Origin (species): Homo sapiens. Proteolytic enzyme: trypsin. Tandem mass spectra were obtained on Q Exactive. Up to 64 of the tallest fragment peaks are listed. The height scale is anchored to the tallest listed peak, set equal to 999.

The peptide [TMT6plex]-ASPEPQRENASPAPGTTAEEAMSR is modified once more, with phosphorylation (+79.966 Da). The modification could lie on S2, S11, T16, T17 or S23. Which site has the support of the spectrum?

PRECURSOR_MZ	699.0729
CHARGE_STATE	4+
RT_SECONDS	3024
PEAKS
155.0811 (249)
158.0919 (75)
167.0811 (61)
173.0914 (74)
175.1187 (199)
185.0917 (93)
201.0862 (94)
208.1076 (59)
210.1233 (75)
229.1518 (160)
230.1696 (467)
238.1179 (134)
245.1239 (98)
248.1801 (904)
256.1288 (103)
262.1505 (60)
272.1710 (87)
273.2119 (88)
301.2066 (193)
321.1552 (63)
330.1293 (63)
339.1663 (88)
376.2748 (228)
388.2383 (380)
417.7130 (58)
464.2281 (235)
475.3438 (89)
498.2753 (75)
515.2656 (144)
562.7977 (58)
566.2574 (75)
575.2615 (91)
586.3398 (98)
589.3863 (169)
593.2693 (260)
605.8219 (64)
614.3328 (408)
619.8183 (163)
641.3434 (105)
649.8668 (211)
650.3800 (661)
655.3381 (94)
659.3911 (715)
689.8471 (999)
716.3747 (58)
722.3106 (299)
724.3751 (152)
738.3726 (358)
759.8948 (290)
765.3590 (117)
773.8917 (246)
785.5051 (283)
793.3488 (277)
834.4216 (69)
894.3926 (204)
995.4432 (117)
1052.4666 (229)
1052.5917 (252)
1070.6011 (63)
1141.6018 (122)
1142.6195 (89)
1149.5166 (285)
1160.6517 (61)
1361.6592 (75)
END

The modification must be on S11, not on T16, to fit y9 at 995.4432, y10 at 1052.4666 and y11 at 1149.5166. y8 at 894.3926, y10 at 1052.4666 and y11 at 1149.5166 will fit S11 but will not fit T17. The observation of b2 at 388.2383, b4 at 614.3328 and b9++ at 619.8183 is consistent with S11 and inconsistent with S2. The modified site is S11, giving [TMT6plex]-ASPEPQRENAS[Phospho]PAPGTTAEEAMSR.

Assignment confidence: firm
Fragment matches: 155.0811 -> internal PG, 158.0919 -> y1-NH3, 167.0811 -> internal SP-H2O, 173.0914 -> internal TA, 175.1187 -> y1, 185.0917 -> internal SP, 201.0862 -> internal AE, 230.1696 -> intact tag, 238.1179 -> internal PGT-H2O, 245.1239 -> y2-NH3, 256.1288 -> internal PGT, 262.1505 -> y2, 273.2119 -> a1, 301.2066 -> b1, 330.1293 -> internal AEE, 388.2383 -> b2, 464.2281 -> y4, 498.2753 -> b7++, 562.7977 -> b8++, 566.2574 -> y11-H2O++, 575.2615 -> y11++, 586.3398 -> a4, 593.2693 -> y5, 614.3328 -> b4, 619.8183 -> b9++, 655.3381 -> b10++, 689.8471 -> b11-H3PO4++, 722.3106 -> y6, 738.3726 -> b12-H3PO4++, 773.8917 -> b13-H3PO4++, 793.3488 -> y7, 894.3926 -> y8, 995.4432 -> y9, 1052.4666 -> y10, 1149.5166 -> y11